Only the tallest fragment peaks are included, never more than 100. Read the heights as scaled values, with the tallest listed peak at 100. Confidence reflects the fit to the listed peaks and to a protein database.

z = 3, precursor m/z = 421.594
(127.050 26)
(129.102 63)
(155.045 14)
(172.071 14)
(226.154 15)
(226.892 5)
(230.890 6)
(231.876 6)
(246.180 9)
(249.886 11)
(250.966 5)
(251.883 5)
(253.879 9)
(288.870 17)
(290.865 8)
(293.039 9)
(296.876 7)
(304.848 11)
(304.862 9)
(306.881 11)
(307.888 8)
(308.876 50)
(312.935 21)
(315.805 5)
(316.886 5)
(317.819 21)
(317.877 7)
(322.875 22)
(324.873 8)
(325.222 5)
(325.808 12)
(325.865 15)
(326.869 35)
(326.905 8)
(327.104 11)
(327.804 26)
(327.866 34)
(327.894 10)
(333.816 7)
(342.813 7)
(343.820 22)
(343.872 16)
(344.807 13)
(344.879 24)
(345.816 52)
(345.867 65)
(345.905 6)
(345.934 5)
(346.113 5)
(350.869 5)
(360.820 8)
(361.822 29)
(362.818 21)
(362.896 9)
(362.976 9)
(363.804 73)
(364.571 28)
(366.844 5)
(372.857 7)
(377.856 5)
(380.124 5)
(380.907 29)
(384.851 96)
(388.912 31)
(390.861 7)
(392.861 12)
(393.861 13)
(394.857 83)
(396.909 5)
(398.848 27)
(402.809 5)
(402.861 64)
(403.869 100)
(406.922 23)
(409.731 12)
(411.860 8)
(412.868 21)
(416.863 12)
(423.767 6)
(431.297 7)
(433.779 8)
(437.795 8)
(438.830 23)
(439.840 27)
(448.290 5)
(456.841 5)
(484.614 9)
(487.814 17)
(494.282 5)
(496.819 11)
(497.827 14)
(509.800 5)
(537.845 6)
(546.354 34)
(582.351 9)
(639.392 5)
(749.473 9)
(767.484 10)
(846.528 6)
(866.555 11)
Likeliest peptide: GNPKVKAHGKKV, 90%
Cleavages seen: 7 of 11
Measured neutral mass: 1261.760 Da
Assigned peaks: b(2)-NH3 (155.045); b(2) (172.071); y(2) (246.180); y(10)(3+) (364.571); y(4) (431.297); y(8)(2+) (433.779); y(9)(2+) (497.827); y(10)-NH3(2+) (537.845); y(10)(2+) (546.354); y(6) (639.392); y(7) (767.484); y(8) (866.555)

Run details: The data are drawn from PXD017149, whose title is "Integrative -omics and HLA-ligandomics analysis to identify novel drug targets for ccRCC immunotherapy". The specimen is from Homo sapiens. Sample conditions: material: tumor tissue; clinical group: clear cell renal cell carcinoma; extract: HLA class II peptides (Tü39 and L243 immunoprecipitation). No protease digestion was performed before the peptides were measured. Run on LTQ Orbitrap, fragmented with HCD.